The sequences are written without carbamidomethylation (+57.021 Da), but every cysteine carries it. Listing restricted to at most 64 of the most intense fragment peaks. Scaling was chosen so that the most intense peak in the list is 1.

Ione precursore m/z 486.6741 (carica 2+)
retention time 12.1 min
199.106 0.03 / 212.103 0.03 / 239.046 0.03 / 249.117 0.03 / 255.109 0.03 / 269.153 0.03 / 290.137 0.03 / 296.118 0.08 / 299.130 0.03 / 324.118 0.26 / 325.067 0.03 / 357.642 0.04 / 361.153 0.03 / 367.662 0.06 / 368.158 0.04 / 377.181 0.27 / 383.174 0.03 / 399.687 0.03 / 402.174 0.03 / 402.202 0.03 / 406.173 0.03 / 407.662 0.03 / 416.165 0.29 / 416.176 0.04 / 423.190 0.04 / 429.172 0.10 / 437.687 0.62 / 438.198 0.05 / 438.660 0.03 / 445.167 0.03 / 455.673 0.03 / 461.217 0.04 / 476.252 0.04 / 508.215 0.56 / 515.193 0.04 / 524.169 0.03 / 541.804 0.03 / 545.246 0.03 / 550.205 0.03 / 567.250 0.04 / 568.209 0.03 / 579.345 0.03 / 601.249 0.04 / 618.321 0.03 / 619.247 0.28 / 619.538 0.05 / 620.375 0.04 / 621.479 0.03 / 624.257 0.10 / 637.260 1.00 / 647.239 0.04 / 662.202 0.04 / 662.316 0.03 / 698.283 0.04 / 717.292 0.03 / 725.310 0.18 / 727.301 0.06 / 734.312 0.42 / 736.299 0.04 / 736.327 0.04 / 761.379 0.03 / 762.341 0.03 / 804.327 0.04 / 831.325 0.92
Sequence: AS[Phospho]PEMSDR [0.98]
Modifications: phosphorylation on S2
Precursor mass error: -8.5 ppm
Bond coverage: 4 of 7
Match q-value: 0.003
Species: Homo sapiens
Assignments: {"y3": 377.181, "y4": 508.215, "y5": 637.260, "y6": 734.312, "y6(2+)": 367.662, "b2": 239.046, "y5-18": 619.247, "y6-17": 717.292, "y7-98(2+)": 402.174, "parent-98(2+)": 437.687}

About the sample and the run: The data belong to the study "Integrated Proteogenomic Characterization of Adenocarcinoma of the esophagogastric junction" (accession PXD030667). Taxon: Homo sapiens. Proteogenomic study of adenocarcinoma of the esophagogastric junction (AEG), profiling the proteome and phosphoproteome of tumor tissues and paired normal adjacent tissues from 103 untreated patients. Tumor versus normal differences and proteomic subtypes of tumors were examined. Proteins were cut into peptides with trypsin. Data acquired on autoflex.